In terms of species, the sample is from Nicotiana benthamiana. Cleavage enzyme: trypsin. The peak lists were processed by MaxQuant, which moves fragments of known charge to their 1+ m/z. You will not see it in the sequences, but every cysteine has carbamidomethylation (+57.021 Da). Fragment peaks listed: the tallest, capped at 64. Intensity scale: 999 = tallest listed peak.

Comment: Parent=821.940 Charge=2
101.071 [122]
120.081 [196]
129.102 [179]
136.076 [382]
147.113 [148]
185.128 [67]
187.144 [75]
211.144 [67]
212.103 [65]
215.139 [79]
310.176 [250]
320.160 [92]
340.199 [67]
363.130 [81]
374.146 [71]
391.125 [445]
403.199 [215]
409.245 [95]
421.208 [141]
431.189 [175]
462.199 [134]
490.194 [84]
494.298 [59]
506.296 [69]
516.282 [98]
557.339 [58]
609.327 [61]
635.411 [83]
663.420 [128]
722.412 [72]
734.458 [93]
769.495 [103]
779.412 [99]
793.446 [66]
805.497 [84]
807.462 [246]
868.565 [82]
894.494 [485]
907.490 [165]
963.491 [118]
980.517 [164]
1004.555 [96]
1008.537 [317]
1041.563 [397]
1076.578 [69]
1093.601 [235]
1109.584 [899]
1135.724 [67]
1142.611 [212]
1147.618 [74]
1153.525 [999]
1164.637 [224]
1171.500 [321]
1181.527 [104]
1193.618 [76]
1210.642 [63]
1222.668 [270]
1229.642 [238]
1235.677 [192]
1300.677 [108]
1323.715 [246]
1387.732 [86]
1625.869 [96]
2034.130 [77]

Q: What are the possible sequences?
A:
- VGYTITTNALDALYK: secure

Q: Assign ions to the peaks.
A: 129.102: a2, 136.076: immonium Y, 147.113: y1, 310.176: y2, 320.160: b3, 403.199: b4-H2O, 421.208: b4, 494.298: y4, 516.282: b5-H2O, 609.327: y5, 722.412: y6, 793.446: y7, 907.490: y8, 1008.537: y9, 1109.584: y10, 1222.668: y11, 1323.715: y12

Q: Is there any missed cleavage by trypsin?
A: No site was missed.

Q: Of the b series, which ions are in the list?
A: b3 and b4.

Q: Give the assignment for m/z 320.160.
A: mz=320.160; ion=b3; description=the first 3 residues (VGY), charge 1+

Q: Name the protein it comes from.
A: Dihydrolipoamide acetyltransferase component of pyruvate dehydrogenase complex (LOC104239158, A0A1U7XZS5, Nicotiana sylvestris), residues 282 to 296 (shared; other genes: 2).